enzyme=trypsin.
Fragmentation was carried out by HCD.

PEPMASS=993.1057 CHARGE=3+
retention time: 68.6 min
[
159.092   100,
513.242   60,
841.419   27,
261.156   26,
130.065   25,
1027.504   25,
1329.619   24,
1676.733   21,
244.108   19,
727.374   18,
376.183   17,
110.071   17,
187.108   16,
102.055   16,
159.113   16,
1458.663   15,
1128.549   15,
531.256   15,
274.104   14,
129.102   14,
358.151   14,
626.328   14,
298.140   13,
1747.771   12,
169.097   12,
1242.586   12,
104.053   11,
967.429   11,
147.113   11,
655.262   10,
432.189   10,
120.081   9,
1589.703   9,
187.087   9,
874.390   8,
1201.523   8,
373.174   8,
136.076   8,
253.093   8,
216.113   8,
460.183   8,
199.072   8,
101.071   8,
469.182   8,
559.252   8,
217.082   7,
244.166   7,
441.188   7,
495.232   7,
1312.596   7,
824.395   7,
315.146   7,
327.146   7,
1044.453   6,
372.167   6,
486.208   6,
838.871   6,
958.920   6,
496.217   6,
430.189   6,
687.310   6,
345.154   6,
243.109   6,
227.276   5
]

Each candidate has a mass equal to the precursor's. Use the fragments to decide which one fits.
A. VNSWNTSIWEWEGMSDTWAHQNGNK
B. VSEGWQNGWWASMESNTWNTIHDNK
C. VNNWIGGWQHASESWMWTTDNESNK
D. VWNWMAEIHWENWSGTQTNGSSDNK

VSEGWQNGWWASMESNTWNTIHDNK, listed as B. The matched b and y ions number 3 for A, 23 for B, 2 for C and 3 for D.

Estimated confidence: confident, 99%
Fragment assignments: y1 (147.113); y2 (261.156); y3 (376.183); y4 (513.242); y5 (626.328); y6 (727.374); y7 (841.419); y8 (1027.504); y9 (1128.549); y10 (1242.586); y11 (1329.619); y12 (1458.663); y13 (1589.703); y14 (1676.733); y14^2+ (838.871); y15 (1747.771); y15^2+ (874.390); y16^2+ (967.429); b2 (187.108); b4 (373.174); b5 (559.252); b6 (687.310); b9 (1044.453); y1-18 (129.102); y4-18 (495.232); y4-17 (496.217); y7-17 (824.395); y11-17 (1312.596); y16-17^2+ (958.920); y20-17^2+ (1201.523); b2-18 (169.097); b3-18 (298.140); a2 (159.113); a5 (531.256); internal SE-18 (199.072); internal GW-28 (216.113); internal SE (217.082); internal QN (243.109); internal GW (244.108); internal HD (253.093); internal SEG (274.104); internal WQ (315.146); internal WAS-18 (327.146); internal WAS (345.154); internal NGW (358.151); internal GWQ (372.167); internal GWW (430.189); internal SEGW (460.183); internal GWQN (486.208); imm Q (101.071); imm E (102.055); imm M (104.053); imm H (110.071); imm W (159.092)